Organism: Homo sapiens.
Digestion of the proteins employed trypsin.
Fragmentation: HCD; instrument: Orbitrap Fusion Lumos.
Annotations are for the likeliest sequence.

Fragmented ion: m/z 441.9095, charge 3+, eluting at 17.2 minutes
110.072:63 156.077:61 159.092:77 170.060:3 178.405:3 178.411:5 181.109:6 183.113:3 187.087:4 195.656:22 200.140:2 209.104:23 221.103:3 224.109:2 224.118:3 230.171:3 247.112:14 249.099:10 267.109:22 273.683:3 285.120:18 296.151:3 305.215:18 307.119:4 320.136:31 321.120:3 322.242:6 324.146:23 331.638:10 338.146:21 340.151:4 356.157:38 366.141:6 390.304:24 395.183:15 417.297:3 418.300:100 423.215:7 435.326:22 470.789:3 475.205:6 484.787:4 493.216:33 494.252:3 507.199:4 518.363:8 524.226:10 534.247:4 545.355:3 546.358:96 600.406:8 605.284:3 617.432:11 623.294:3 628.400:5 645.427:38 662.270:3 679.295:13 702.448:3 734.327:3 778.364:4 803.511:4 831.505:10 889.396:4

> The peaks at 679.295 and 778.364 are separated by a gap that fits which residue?
The spacing comes out at 99.069. That corresponds to valine (V), residue mass 99.068.

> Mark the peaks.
{"y1": 156.08, "y2": 285.12, "y3": 356.16, "y4": 493.22, "y4 2+": 247.11, "y5": 679.30, "y5 2+": 340.15, "y6": 778.36, "b1": 418.30, "b2": 546.36, "b3": 645.43, "b4": 831.51, "b5 2+": 484.79, "y2-H2O": 267.11, "y3-H2O": 338.15, "y4-H2O": 475.21, "y7-NH3": 889.40, "b3-NH3": 628.40, "a1": 390.30, "a2": 518.36, "a3": 617.43, "a4": 803.51, "int HA-CO": 181.11, "int HA": 209.10, "int WH-CO": 296.15, "int WH": 324.15, "int WHA": 395.18, "int VWH": 423.22, "int VWHA": 494.25, "int WHAE": 524.23, "imm H": 110.07, "imm W": 159.09, "whole tag": 305.22}

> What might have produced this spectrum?
1. (+304.21)-IQVWHAEH	firm, 99%

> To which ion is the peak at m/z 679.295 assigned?
m/z 679.295 is labelled y5, which refers to the last 5 residues (WHAEH), charge 1+.

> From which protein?
Ezrin (EZR, P15311), residues 172 to 179.

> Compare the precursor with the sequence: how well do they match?
Computed m/z 441.9091, giving +0.8 ppm error.

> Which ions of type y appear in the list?
y1, y2, y3, y4, y5 and y6.